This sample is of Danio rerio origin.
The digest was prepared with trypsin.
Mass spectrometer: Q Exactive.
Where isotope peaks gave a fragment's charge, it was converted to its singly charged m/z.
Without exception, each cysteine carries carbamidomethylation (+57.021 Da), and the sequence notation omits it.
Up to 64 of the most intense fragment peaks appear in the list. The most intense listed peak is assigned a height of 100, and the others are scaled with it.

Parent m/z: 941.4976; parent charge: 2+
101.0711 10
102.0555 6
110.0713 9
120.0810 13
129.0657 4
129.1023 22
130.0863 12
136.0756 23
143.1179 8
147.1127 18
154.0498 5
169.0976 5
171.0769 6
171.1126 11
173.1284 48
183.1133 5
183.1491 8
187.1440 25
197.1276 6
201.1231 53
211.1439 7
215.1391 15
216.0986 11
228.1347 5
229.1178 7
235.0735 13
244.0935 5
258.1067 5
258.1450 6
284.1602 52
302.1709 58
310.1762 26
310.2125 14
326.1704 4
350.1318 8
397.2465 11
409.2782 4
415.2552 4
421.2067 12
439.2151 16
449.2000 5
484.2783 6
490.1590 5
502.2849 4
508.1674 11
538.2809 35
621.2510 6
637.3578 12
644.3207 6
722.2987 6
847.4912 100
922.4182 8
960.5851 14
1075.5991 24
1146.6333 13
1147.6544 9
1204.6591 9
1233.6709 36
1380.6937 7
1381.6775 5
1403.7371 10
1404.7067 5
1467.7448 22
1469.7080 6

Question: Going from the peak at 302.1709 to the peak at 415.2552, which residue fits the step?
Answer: The spacing comes out at 113.0843. That corresponds to leucine or isoleucine (L/I), residue mass 113.0841.

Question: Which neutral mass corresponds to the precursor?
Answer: 1880.981 Da; that is (m/z − 1.00728) times 2.

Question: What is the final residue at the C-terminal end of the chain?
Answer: K (lysine).

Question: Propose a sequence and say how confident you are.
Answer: TVTLSM[Oxidation]SADIPLVVEYK
Chance of being right: 0.99
Could also be: none

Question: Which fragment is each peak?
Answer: 102.0555 [immonium E], 129.1023 [y1-H2O], 130.0863 [y1-NH3], 136.0756 [immonium Y], 147.1127 [y1], 173.1284 [a2], 183.1133 [b2-H2O], 183.1491 [int IP-CO], 187.1440 [int TL-CO], 197.1276 [int TL-H2O], 201.1231 [b2], 211.1439 [int IP], 215.1391 [int TL], 229.1178 [int DI], 235.0735 [int SM[Oxidation]], 284.1602 [b3-H2O], 302.1709 [b3], 310.1762 [y2], 310.2125 [int PLV], 326.1704 [int DIP], 397.2465 [b4-H2O], 409.2782 [int PLVV], 415.2552 [b4], 421.2067 [y3-H2O], 439.2151 [y3], 484.2783 [b5-H2O], 502.2849 [b5], 538.2809 [y4], 637.3578 [y5], 847.4912 [y7], 922.4182 [b9], 960.5851 [y8], 1075.5991 [y9], 1146.6333 [y10], 1233.6709 [y11], 1380.6937 [y12], 1403.7371 [y13-CH4SO], 1467.7448 [y13]

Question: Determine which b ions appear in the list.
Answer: b2, b3, b4, b5 and b9.

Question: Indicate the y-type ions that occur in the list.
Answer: y1, y2, y3, y4, y5, y7, y8, y9, y10, y11, y12 and y13.

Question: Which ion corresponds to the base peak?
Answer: Assignment for m/z 847.4912: y7, i.e. the last 7 residues (PLVVEYK), charge 1+.